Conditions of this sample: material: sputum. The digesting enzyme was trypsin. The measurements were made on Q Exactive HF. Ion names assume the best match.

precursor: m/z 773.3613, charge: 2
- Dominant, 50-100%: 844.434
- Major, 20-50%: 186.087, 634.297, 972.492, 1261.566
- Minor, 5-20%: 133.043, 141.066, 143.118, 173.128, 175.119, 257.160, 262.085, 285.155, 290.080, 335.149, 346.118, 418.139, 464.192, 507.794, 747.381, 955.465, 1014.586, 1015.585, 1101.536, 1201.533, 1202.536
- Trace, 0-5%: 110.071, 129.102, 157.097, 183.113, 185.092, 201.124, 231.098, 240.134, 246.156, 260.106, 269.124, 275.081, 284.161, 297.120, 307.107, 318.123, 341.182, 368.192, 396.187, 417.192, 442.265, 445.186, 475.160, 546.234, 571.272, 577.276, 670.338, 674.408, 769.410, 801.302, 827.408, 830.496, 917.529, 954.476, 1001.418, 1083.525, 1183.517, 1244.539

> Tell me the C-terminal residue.
R (arginine).

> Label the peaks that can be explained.
175.119  y1 +R
335.149  y2 +C[+57.0215]
464.192  y3 +E
577.276  y4 +L
634.297  y5 +G
747.381  y6 +L
844.434  y7 +P
972.492  y8 +Q
1101.536  y9 +E
1261.566  y10 +C[+57.0215]
186.087  b3 +GGA
285.155  b4 +V
445.186  b5 +C[+57.0215]
318.123  y2-NH3
827.408  y7-NH3
954.476  y8-H2O
955.465  y8-NH3
1083.525  y9-H2O
1244.539  y10-NH3
257.160  a4
417.192  a5
260.106  internal-VC[+57.0215]
262.085  internal-C[+57.0215]E-CO
290.080  internal-C[+57.0215]E
418.139  internal-C[+57.0215]EQ
133.043  Imm-C(cam)

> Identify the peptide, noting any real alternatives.
#1 GGAVC[+57.0215]EQPLGLEC[+57.0215]R	99%

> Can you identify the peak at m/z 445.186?
m/z 445.186, ion b5, the first 5 residues (GGAVC), charge 1+.

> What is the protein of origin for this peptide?
Mucin-5B (MUC5B, Q9HC84), residues 2348 to 2361.

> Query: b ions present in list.
b3, b4 and b5.